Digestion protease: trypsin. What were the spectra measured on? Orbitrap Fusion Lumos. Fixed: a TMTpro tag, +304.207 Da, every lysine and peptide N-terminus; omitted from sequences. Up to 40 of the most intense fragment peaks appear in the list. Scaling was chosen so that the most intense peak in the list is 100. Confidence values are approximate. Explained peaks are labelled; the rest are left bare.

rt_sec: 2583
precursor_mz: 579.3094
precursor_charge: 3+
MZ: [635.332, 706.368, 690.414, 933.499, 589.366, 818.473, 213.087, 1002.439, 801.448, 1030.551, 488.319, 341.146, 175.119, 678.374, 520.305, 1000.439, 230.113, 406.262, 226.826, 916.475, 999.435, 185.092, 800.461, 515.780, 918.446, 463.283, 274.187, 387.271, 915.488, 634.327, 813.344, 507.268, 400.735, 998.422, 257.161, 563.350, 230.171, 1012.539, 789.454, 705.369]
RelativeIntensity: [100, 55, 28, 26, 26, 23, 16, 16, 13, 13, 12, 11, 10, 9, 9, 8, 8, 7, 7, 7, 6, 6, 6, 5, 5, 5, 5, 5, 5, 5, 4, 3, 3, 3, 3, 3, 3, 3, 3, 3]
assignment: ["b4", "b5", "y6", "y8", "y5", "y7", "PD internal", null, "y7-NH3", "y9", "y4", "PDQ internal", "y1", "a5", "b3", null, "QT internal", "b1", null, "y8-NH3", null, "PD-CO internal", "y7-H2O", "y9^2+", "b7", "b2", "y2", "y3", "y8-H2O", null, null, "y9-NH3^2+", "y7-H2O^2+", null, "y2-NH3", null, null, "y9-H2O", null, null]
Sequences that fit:
* TGGDAPDQTTTIVR	very high, 99%
Modifications: only the fixed ones
Precursor error: -0.5 ppm
Share of listed intensity explained: 88%
Bond coverage: 13 of 13
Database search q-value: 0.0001
Stretches of unproven order: none